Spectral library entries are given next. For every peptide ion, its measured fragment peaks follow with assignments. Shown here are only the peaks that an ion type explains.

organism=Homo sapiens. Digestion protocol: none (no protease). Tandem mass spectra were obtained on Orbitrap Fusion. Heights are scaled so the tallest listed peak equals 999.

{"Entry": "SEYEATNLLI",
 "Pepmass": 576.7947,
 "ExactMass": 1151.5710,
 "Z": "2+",
 "peaks": [[102.055, 82, "imm E"], [132.102, 635, "y1"], [136.076, 999, "imm Y"], [189.087, 556, "a2"], [198.088, 82, "internal-TN-H2O"], [216.098, 234, "internal-TN"], [217.082, 575, "b2"], [245.186, 489, "y2"], [265.119, 111, "internal-EY-CO"], [287.135, 183, "internal-ATN"], [293.114, 415, "internal-EY"], [329.182, 310, "internal-TNL"], [341.218, 99, "internal-NLL"], [364.151, 407, "internal-YEA"], [380.147, 314, "b3"], [400.219, 239, "internal-ATNL"], [491.178, 214, "b4-H2O"], [509.187, 436, "b4"], [562.218, 293, "b5-H2O"], [580.226, 319, "b5"], [663.263, 403, "b6-H2O"], [681.274, 284, "b6"], [777.304, 501, "b7-H2O"], [778.294, 78, "b7-NH3"], [795.315, 255, "b7"], [890.387, 132, "b8-H2O"], [908.403, 732, "b8"]]}
Confidence: very high, 99%

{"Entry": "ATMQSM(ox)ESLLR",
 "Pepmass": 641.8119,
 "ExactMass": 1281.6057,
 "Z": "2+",
 "peaks": [[104.053, 239, "imm M"], [145.097, 75, "a2"], [173.092, 56, "b2"], [175.119, 73, "y1"], [286.124, 43, "b3-H2O"], [288.204, 43, "y2"], [481.243, 115, "y8-H2O 2+"], [488.319, 95, "y4"], [617.363, 210, "y5"], [700.401, 99, "y6-CH4SO"], [764.396, 87, "y6"], [787.432, 999, "y7-CH4SO"], [833.419, 66, "y7-H2O"], [851.432, 663, "y7"], [915.491, 509, "y8-CH4SO"], [962.465, 110, "y8-NH3"], [979.491, 344, "y8"], [1046.531, 298, "y9-CH4SO"]]}
Confidence: very high, 99%

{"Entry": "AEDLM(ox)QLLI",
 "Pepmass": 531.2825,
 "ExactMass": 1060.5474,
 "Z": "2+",
 "peaks": [[101.071, 176, "imm Q"], [102.055, 41, "imm E"], [132.102, 754, "y1"], [173.092, 245, "a2"], [201.087, 209, "b2"], [227.176, 55, "y2-H2O"], [242.151, 60, "internal-QL"], [245.186, 368, "y2"], [261.127, 55, "internal-LM(ox)"], [276.102, 481, "internal-M(ox)Q"], [316.115, 405, "b3"], [376.155, 283, "internal-DLM(ox)"], [389.186, 397, "internal-LM(ox)Q"], [401.204, 120, "a4"], [429.199, 289, "b4"], [504.213, 246, "internal-DLM(ox)Q"], [512.237, 135, "b5-CH4SO"], [548.240, 70, "a5"], [558.224, 58, "b5-H2O"], [576.233, 999, "b5"], [640.296, 256, "b6-CH4SO"], [686.284, 176, "b6-H2O"], [687.270, 54, "b6-NH3"], [704.294, 827, "b6"], [753.378, 193, "b7-CH4SO"], [789.387, 54, "a7"], [799.370, 58, "b7-H2O"], [800.353, 53, "b7-NH3"], [817.379, 285, "b7"]]}
Confidence: very high, 99%